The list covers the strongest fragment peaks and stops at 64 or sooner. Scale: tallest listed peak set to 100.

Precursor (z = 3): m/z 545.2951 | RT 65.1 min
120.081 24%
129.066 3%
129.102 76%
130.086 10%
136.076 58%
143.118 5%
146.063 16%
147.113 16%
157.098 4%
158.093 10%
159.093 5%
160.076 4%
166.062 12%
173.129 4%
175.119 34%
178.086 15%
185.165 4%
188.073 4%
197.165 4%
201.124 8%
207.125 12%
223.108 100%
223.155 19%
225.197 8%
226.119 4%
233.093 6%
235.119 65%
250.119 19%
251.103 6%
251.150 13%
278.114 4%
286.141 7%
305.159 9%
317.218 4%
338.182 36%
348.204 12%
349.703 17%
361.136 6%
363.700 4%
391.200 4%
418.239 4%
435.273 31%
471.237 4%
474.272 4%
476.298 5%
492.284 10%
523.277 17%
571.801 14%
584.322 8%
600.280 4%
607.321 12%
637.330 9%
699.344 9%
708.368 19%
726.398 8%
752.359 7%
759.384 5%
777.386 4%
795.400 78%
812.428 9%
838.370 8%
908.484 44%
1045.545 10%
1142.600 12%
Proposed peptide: SYKIPHISTGDLFR
Match confidence: secure
Mods: none | Calculated monoisotopic mass: 1632.8624 Da | Precursor mass error: +0.7 ppm | Matched intensity: 70% | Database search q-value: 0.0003 | Organism: Treponema denticola
Identified fragments: imm F at 120.081; imm Y at 136.076; y1-NH3 at 158.093; IS-CO internal at 173.129; y1 at 175.119; IS internal at 201.124; PH-CO internal at 207.125; a2 at 223.108; HI-CO internal at 223.155; b2-H2O at 233.093; PH internal at 235.119; b2 at 251.103; HI internal at 251.150; GDL internal at 286.141; y2-NH3 at 305.159; HIS internal at 338.182; IPH internal at 348.204; STGD internal at 361.136; b6^2+ at 363.700; y3 at 435.273; b4-H2O at 474.272; KIPH internal at 476.298; b4 at 492.284; y9^2+ at 523.277; y10^2+ at 571.801; y5 at 607.321; y6 at 708.368; b6 at 726.398; y7-H2O at 777.386; y7 at 795.400; y8 at 908.484; y9 at 1045.545; y10 at 1142.600

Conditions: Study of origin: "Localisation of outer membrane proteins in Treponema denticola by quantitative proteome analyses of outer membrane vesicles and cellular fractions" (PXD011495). Sample source (organism): Treponema denticola ATCC 35405. Sample details: strain: ATCC 35405. The enzyme used for digestion was trypsin. For these measurements the instrument was Q Exactive and fragmentation was done by HCD.